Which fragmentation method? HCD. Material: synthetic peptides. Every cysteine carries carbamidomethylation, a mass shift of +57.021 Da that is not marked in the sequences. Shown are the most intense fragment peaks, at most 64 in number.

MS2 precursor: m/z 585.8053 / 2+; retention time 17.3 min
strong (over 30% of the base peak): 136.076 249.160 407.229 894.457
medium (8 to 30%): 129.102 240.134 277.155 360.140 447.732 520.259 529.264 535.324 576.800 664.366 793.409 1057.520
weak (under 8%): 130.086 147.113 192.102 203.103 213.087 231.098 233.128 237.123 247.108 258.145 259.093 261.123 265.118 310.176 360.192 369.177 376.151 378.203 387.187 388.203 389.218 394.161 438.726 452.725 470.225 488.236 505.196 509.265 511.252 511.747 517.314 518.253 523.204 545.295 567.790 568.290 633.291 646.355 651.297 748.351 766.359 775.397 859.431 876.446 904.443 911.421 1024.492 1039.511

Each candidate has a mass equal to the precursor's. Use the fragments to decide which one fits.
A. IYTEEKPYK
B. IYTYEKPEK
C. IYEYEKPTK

A, that is, IYTEEKPYK. Counting the matched b and y ions gives 13 for A, 9 for B and 7 for C.

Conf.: confident, 99%
Labelled peaks: 147.113 y1, 310.176 y2, 407.229 y3, 535.324 y4, 664.366 y5, 793.409 y6, 894.457 y7, 447.732 y7++, 1057.520 y8, 529.264 y8++, 277.155 b2, 378.203 b3, 1024.492 b8, 129.102 y1-H2O, 130.086 y1-NH3, 389.218 y3-H2O, 517.314 y4-H2O, 646.355 y5-H2O, 775.397 y6-H2O, 388.203 y6-H2O++, 876.446 y7-H2O, 438.726 y7-H2O++, 1039.511 y8-H2O, 520.259 y8-H2O++, 360.192 b3-H2O, 249.160 a2, 576.800 prec-H2O++, 203.103 int TE-CO, 213.087 int TE-H2O, 231.098 int TE, 233.128 int PY-CO, 237.123 int YT-CO, 240.134 int EK-H2O, 247.108 int YT-H2O, 258.145 int EK, 259.093 int EE, 261.123 int PY, 265.118 int YT, 360.140 int TEE, 369.177 int EEK-H2O, 376.151 int YTE-H2O, 387.187 int EEK, 394.161 int YTE, 488.236 int TEEK, 523.204 int YTEE, 136.076 Imm-Y